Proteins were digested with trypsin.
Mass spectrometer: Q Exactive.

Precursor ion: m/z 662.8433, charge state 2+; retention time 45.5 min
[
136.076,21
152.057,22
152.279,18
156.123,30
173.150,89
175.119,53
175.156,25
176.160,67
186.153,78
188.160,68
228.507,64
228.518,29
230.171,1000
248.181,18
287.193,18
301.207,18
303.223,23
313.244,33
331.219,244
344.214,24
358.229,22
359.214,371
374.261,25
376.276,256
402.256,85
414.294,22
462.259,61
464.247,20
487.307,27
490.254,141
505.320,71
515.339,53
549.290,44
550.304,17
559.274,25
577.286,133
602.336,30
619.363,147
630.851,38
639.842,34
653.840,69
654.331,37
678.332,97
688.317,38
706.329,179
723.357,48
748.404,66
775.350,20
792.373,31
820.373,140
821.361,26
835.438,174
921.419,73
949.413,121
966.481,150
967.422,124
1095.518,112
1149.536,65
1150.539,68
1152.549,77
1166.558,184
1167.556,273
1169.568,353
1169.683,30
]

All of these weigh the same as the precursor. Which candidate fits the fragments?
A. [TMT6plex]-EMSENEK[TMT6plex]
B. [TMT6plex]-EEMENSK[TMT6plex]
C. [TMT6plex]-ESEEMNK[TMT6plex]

A, peptide [TMT6plex]-EMSENEK[TMT6plex].

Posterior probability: 0.99
Peak labels:
376.28	y1
505.32	y2
619.36	y3
748.40	y4
835.44	y5
966.48	y6
359.21	b1
490.25	b2
577.29	b3
706.33	b4
820.37	b5
949.41	b6
487.31	y2-H2O
602.34	y3-NH3
559.27	b3-H2O
688.32	b4-H2O
331.22	a1
462.26	a2
549.29	a3
678.33	a4
792.37	a5
921.42	a6
653.84	prec-H2O++
654.33	prec-NH3++
230.17	tag ion